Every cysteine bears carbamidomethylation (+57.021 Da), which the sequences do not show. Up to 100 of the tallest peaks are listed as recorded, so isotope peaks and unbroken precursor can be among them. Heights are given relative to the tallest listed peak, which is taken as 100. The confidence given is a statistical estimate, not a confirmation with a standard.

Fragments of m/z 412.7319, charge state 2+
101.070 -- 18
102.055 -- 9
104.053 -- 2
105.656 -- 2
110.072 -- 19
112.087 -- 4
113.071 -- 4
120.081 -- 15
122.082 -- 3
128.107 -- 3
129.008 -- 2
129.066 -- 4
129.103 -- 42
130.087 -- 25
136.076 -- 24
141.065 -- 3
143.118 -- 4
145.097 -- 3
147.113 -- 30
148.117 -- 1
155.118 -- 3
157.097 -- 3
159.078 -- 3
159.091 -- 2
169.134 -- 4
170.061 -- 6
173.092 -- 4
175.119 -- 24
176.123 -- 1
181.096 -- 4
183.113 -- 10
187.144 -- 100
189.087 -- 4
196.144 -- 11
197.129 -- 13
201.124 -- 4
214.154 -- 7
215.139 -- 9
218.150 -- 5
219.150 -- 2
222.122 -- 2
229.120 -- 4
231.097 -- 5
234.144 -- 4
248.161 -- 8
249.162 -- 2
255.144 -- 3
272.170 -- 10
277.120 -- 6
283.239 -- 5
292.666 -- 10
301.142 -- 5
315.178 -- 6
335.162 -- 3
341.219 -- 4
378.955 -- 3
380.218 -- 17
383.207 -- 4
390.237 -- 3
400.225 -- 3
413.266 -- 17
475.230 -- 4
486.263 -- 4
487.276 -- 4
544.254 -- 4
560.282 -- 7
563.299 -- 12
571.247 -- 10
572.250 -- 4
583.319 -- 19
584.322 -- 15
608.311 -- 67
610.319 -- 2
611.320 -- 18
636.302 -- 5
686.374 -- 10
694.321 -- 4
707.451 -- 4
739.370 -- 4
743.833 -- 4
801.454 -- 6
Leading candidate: TIGYVGSK, fairly high, 85% / another sequence or form, very low, 15%
Mods: none | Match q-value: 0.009 | From protein: Sialin (VGlut2, Q7K2N3) | Residues: 253-260 | Organism: Drosophila melanogaster | Neutral mass: 823.449 Da
Peak identities: y1 at 147.113 | y2 at 234.144 | y4 at 390.237 | y6 at 610.319 | b2 at 215.139 | y1-H2O at 129.103 | y1-NH3 at 130.087 | b2-H2O at 197.129 | a2 at 187.144 | immonium Y at 136.076 | y1 M+1 at 148.117

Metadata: The sample originates from Drosophila melanogaster. Recorded for this sample: strain: w1118; material: sperm from seminal vesicles; time: 7 days old; medium: cornmeal medium. Proteolysis: trypsin. Acquisition was done on Q Exactive.